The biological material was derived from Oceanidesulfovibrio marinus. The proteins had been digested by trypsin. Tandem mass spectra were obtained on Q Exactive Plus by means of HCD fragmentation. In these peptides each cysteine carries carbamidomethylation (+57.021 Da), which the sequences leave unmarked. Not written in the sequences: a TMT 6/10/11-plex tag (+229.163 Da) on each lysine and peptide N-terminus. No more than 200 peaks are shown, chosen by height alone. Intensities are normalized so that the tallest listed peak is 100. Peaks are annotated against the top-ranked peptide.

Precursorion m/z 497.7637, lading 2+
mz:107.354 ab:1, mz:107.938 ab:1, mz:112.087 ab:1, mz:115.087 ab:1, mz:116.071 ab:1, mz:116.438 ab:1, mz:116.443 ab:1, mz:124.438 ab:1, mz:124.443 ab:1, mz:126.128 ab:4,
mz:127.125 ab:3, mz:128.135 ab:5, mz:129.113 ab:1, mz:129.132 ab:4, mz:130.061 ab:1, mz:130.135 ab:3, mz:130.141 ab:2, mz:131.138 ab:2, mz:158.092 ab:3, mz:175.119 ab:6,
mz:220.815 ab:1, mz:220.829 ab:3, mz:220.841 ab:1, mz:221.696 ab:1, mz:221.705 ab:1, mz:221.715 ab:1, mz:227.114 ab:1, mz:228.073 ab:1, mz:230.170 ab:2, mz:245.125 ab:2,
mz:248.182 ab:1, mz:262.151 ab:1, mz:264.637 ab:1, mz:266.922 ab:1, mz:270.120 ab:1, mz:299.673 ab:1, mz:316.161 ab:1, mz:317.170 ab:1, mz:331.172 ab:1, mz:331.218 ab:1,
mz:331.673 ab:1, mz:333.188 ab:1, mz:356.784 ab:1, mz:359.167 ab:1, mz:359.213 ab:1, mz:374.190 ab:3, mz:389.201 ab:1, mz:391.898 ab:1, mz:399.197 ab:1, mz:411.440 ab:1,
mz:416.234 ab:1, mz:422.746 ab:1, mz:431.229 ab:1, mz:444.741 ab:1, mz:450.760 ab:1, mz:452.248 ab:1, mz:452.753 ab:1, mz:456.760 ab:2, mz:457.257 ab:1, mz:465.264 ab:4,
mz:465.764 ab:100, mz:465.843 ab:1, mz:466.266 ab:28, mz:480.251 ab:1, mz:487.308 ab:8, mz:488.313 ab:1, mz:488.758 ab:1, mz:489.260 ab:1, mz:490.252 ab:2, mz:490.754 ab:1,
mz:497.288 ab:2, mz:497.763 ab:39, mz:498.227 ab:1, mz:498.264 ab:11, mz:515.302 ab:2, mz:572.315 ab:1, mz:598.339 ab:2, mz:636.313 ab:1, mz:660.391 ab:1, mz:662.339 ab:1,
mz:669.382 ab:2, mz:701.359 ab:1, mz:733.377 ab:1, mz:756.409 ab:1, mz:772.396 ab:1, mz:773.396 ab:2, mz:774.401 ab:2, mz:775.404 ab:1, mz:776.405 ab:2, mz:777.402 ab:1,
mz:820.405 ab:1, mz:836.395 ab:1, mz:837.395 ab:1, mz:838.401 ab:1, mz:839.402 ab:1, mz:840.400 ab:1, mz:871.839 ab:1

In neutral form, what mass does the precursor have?
The calculation (m/z − 1.00728) × 2 returns 993.513 Da.

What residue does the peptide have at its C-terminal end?
Residue: arginine (R).

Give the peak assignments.
- prec-CH4SO²⁺, 465.764
- prec²⁺, 497.763
- prec-CH4SO²⁺+i, 466.266
- prec²⁺+i, 498.264
- a3, 487.308
- y1, 175.119
- tag reporter, 128.135
- tag reporter, 126.128
- tag reporter, 129.132
- tag reporter, 127.125
- tag reporter, 130.135
- y1-NH3, 158.092
- y2-NH3, 245.125
- b3, 515.302
- tag ion, 230.170
- tag reporter, 130.141
- b4-CH4SO, 598.339
- tag reporter, 131.138
- prec-H2O²⁺, 488.758
- y6-CH4SO, 572.315
- b1, 359.213
- a1, 331.218
- b4, 662.339
- b6-CH4SO, 756.409
- imm R-NH3, 112.087
- a3+i, 488.313
- prec-H2O²⁺+i, 489.260
- y3, 333.188
- b2, 416.234
- y3-NH3, 316.161
- b5, 733.377
- b6, 820.405
- y6, 636.313
- y2, 262.151
- imm R, 129.113

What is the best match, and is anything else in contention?
EGVM(+15.99)ASR (99%)

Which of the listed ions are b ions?
b1, b2, b3, b4, b5 and b6.

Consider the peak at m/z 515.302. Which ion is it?
The m/z 515.302 peak is b3, meaning the first 3 residues (EGV), charge 1+.

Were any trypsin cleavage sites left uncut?
The peptide contains none.